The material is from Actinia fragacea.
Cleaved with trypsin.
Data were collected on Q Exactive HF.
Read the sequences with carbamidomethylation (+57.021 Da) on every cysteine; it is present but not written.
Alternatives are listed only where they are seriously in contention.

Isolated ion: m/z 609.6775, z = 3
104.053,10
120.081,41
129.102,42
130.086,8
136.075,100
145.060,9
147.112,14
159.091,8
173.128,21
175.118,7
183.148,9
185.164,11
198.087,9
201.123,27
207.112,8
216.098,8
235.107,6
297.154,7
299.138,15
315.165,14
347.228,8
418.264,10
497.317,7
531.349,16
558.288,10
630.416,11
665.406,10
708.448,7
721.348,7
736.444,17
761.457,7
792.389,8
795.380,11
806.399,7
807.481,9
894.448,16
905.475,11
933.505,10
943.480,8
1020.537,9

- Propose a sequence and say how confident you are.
  #1 LNRLPAAASGDMVLATVK - 99%

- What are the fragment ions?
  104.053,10 [imm M]
120.081,41 [unknown]
129.102,42 [y1-H2O]
130.086,8 [y1-NH3]
136.075,100 [unknown]
145.060,9 [unknown]
147.112,14 [y1]
159.091,8 [unknown]
173.128,21 [unknown]
175.118,7 [unknown]
183.148,9 [unknown]
185.164,11 [unknown]
198.087,9 [internal ASG-H2O]
201.123,27 [y4-NH3++]
207.112,8 [unknown]
216.098,8 [internal ASG]
235.107,6 [unknown]
297.154,7 [unknown]
299.138,15 [unknown]
315.165,14 [unknown]
347.228,8 [y3]
418.264,10 [y4]
497.317,7 [b4]
531.349,16 [y5]
558.288,10 [unknown]
630.416,11 [y6]
665.406,10 [b6]
708.448,7 [a7]
721.348,7 [unknown]
736.444,17 [b7]
761.457,7 [y7]
792.389,8 [unknown]
795.380,11 [unknown]
806.399,7 [unknown]
807.481,9 [b8]
894.448,16 [unknown]
905.475,11 [unknown]
933.505,10 [y9]
943.480,8 [unknown]
1020.537,9 [y10]

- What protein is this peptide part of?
  Large ribosomal subunit protein uL14 (LOC116295442, A0A6P8HUQ6, Actinia tenebrosa), residues 49 to 66.

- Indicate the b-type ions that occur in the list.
  b4, b6, b7 and b8.